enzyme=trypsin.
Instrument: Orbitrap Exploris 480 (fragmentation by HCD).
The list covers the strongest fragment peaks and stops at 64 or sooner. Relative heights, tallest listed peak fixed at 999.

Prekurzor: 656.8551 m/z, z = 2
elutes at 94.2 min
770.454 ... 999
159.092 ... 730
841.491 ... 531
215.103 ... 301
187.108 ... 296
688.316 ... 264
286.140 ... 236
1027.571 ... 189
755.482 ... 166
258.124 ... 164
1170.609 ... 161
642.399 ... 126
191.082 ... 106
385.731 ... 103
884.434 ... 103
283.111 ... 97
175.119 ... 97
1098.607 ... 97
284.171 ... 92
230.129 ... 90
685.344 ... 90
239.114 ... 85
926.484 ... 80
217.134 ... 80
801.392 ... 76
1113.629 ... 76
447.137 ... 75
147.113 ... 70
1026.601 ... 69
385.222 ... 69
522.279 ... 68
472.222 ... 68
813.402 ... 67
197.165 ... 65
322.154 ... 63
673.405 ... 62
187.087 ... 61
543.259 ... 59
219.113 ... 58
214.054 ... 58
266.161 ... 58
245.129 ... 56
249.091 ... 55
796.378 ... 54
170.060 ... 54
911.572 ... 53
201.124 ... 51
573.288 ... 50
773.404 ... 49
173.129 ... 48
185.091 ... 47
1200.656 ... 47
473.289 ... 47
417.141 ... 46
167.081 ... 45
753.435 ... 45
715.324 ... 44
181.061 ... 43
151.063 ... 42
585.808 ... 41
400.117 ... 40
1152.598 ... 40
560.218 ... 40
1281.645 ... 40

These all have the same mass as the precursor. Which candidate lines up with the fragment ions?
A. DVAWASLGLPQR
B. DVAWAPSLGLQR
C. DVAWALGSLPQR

Option B, DVAWAPSLGLQR. Matching the b and y ions to the spectrum gives 10 for A, 12 for B and 10 for C.

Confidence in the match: near certain, 99%
Fragment annotation: 770.454 y7 | 159.092 imm W | 841.491 y8 | 215.103 b2 | 187.108 a2 | 286.140 b3 | 1027.571 y9 | 258.124 internal-AW | 385.731 y7^2 | 175.119 y1 | 1098.607 y10 | 230.129 internal-AW-28 | 472.222 b4 | 673.405 y6 | 543.259 b5 | 201.124 internal-SL | 173.129 internal-SL-28 | 185.091 internal-PS | 473.289 y4 | 167.081 internal-PS-18
Likely co-fragmented peptide: KITDDDLTM(+15.99)YWDDVKEQPFLQYHTHK (5+), giving 147.113 y1 | 284.171 y2 | 385.222 y3 | 522.279 y4 | 573.288 b5 | 685.344 y5 | 688.316 b6 | 813.402 y6 | 926.484 y7 | 1170.609 y9